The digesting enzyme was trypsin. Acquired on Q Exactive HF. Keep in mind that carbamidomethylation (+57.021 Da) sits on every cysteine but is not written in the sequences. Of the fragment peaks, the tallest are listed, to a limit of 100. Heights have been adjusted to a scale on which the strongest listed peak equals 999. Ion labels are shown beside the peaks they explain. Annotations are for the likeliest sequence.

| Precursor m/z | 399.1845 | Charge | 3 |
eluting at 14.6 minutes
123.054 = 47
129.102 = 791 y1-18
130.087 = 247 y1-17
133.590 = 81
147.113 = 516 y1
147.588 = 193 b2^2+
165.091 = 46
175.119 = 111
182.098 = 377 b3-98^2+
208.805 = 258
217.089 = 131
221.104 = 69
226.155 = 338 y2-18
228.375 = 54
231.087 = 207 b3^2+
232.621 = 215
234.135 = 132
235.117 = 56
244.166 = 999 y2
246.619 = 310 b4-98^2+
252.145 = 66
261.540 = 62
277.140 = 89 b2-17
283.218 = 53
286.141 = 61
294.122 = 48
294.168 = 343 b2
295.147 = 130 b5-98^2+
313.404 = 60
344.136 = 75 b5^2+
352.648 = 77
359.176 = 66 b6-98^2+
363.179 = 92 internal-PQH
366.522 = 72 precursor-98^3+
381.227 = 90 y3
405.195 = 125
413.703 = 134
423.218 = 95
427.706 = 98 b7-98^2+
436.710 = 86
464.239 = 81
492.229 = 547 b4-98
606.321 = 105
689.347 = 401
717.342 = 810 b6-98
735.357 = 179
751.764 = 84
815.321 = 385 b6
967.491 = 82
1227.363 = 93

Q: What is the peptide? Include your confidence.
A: HRS(+79.97)EPQHPK
Confidence: confident, 99%
Other candidates: nothing close